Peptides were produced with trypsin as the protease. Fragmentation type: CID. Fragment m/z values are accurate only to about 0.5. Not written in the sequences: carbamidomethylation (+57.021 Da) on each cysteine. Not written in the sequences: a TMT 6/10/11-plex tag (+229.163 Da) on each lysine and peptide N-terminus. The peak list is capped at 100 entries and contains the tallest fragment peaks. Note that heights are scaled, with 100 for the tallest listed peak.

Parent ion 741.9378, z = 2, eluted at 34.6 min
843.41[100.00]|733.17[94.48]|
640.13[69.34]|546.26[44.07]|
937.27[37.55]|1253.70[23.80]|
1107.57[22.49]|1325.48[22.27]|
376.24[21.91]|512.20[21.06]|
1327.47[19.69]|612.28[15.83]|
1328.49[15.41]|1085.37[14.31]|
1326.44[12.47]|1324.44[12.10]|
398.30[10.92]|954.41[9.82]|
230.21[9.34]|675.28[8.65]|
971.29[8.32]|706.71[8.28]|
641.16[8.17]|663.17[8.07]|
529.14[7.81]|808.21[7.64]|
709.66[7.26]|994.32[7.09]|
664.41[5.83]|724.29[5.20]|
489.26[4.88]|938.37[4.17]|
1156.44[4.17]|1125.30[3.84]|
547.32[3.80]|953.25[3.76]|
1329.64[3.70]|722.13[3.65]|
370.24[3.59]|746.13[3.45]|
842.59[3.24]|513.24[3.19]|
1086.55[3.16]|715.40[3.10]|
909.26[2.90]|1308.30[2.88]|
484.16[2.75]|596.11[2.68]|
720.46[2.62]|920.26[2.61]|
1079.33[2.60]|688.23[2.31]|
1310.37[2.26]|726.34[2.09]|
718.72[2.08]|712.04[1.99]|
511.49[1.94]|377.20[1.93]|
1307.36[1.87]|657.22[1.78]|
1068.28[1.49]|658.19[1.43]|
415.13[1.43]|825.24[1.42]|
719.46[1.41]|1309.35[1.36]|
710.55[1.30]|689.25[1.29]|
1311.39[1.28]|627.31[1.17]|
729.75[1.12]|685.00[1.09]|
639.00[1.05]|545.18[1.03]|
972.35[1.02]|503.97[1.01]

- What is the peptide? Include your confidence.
  PANQPAEGLK
Confidence in the match: 99%

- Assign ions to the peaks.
  376.24 -> y1 | 489.26 -> y2 | 546.26 -> y3 | 675.28 -> y4 | 843.41 -> y6 | 971.29 -> y7 | 1085.37 -> y8 | 1156.44 -> y9 | 398.30 -> b2 | 512.20 -> b3 | 640.13 -> b4 | 808.21 -> b6 | 937.27 -> b7 | 994.32 -> b8 | 1107.57 -> b9 | 529.14 -> y3-NH3 | 954.41 -> y7-NH3 | 720.46 -> b5-NH3 | 920.26 -> b7-NH3 | 370.24 -> a2 | 484.16 -> a3 | 612.28 -> a4 | 733.17 -> p-H2O++ | 377.20 -> y1 M+1 | 513.24 -> b3 M+1 | 547.32 -> y3 M+1 | 641.16 -> b4 M+1 | 938.37 -> b7 M+1 | 972.35 -> y7 M+1 | 1086.55 -> y8 M+1

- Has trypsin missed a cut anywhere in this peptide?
  None were missed.